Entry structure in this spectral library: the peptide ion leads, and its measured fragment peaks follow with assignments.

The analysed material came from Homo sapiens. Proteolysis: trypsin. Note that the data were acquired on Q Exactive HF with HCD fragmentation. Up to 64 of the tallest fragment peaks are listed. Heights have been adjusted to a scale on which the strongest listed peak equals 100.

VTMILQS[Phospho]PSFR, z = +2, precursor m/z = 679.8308
<pre>
128.071[4]
128.107[6]
129.103[23]
130.087[18]
141.102[5]
147.113[33]
156.102[6]
173.129[15] a2
175.119[8] y1
183.113[14] b2-H2O
201.124[100] b2
205.101[5] int TM-CO
217.137[21] int MI-CO
229.118[14]
233.096[11] int TM
242.186[5]
245.132[9] int MI
260.197[50]
269.132[4]
302.867[7]
314.154[55] b3-H2O
332.164[18] b3
346.180[10] int TMI
358.216[4] int MIL
375.224[9]
376.118[8]
380.024[6]
401.168[6] y6++
409.081[4]
417.254[11] a4
429.012[5]
430.014[6]
445.248[15] b4
447.154[5]
457.711[7] y7++
459.264[4] int TMIL
504.267[12]
506.273[46] y4
514.253[7] y8++
530.564[5]
575.295[15] y5-H3PO4
579.773[5] y9++
635.309[12]
636.311[14]
655.261[4] y5-H2O
673.272[15] y5
685.343[7]
686.326[5]
703.353[24] y6-H3PO4
706.346[11]
707.349[13]
759.042[14]
783.318[8] y6-H2O
784.303[12] y6-NH3
801.329[8] y6
816.438[38] y7-H3PO4
817.375[5]
819.380[5]
914.415[43] y7
929.523[18] y8-H3PO4
1027.499[19] y8
1060.563[17] y9-H3PO4
1158.540[15] y9
1223.954[7]
</pre>
How sure: 0.98

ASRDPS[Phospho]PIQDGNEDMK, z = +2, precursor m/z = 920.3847
<pre>
112.051[1]
129.103[2] y1-H2O
130.087[1] y1-NH3
136.062[1]
136.076[4]
138.055[1]
147.113[2] y1
204.087[1]
212.877[3]
217.972[2]
223.971[3]
230.219[2]
278.154[12] y2
302.863[2]
312.050[1]
330.061[2]
358.221[1]
393.181[2] y3
416.226[3]
430.205[19] b4
596.279[8] b6-H3PO4
666.373[2]
671.349[2]
693.288[5] y6
733.324[2]
756.280[3]
757.260[1]
766.267[1]
771.802[2]
782.313[2]
808.315[2] y7
820.792[2]
850.376[2]
862.891[5]
863.382[3]
871.897[100]
880.902[7]
881.601[1]
882.406[1]
882.731[1]
888.411[2]
901.197[2]
901.396[2]
904.394[2] b8
911.881[9]
912.370[3]
935.476[1]
936.373[1] y8
937.376[2]
1033.457[1]
1049.505[1] b10-H3PO4
1050.507[3]
1146.511[4] y10
1147.519[7]
1148.484[3]
1227.250[2]
1313.590[6]
1410.558[2] y12
1411.568[7]
1465.638[4]
1473.601[1]
1562.607[1] b14
1563.620[5]
1596.672[1]
</pre>
How sure: 0.99

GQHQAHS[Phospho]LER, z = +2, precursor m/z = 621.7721
<pre>
110.072[9] imm. H
129.103[9]
147.113[5]
147.797[2]
169.061[2] b2-NH3
175.119[9] y1
176.403[2]
186.088[2] b2
214.195[2]
214.200[3]
260.197[2]
262.300[2]
266.125[5] int QH
288.110[3]
302.709[3]
304.162[3] y2
305.136[10] b3-H2O
306.120[2] b3-NH3
323.147[11] b3
340.173[4]
347.229[2]
417.246[5] y3
421.207[2] b8-H3PO4++
451.205[9] b4
462.726[3]
480.245[31] y8-H3PO4++
486.268[5] y4-H3PO4
489.251[2]
494.249[2] a5
499.759[2]
522.242[6] b5
529.234[9] y8++
535.757[2]
539.532[2]
542.768[2]
546.752[3]
549.266[2]
555.266[9]
558.271[3]
563.779[5]
563.806[12]
564.271[8]
564.298[12]
570.718[2]
572.784[100] prec-H3PO4++
572.811[62]
581.789[6]
581.817[4]
604.255[2]
604.281[2]
612.741[2]
612.768[2] prec-H2O++
612.794[13]
613.287[20]
659.300[2] b6
694.365[18] y6-H3PO4
721.303[2] y5
728.324[2] b7-H3PO4
792.339[2] y6
805.395[2]
822.423[10] y7-H3PO4
903.372[4] y7-NH3
959.479[5] y8-H3PO4
970.451[3] b9-H3PO4
</pre>
How sure: 0.99